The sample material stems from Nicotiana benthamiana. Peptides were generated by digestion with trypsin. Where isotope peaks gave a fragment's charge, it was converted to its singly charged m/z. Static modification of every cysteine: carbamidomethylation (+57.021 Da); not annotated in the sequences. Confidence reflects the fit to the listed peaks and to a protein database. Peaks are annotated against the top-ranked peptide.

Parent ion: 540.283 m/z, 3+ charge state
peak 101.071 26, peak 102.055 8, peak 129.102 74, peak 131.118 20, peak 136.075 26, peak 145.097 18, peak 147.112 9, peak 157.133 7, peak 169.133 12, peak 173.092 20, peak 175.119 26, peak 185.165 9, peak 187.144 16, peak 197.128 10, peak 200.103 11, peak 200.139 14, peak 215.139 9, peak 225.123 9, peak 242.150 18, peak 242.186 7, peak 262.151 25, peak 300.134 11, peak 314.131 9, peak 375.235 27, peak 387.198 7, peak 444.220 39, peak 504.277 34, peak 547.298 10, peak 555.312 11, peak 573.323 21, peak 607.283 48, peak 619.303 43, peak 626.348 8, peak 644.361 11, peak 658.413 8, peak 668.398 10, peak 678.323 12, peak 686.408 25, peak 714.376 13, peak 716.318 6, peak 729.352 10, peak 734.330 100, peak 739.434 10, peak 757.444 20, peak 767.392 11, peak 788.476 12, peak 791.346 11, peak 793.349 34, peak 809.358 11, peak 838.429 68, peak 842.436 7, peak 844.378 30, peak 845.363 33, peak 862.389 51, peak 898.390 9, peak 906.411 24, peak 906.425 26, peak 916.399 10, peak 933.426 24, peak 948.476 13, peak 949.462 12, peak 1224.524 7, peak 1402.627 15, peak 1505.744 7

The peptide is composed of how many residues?
14 residues long.

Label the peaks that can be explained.
immonium Q: 101.071
immonium E: 102.055
y1+: 175.119
int TL-CO: 187.144
int TL-H2O: 197.128
int AQ: 200.103
int TL: 215.139
b2+: 242.186
y2+: 262.151
y3+: 375.235
y4+: 504.277
b5-H2O+: 555.312
b5+: 573.323
y5+: 619.303
a6+: 658.413
b6-H2O+: 668.398
b6+: 686.408
y6-H2O+: 716.318
y6+: 734.330
b7-H2O+: 739.434
b7+: 757.444
y7-H2O+: 844.378
y7-NH3+: 845.363
y7+: 862.389
y8-NH3+: 916.399
y8+: 933.426
y13+: 1505.744

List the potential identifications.
IKETTLAQDDEISR [very high]

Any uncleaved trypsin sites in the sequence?
1: after K2.

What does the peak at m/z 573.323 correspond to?
The signal at m/z 573.323 is annotated b5+: the first 5 residues (IKETT), charge 1+.

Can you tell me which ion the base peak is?
m/z 734.330 is assigned as y6+, that is, the last 6 residues (DDEISR), charge 1+.

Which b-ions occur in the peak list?
b2, b5, b6 and b7.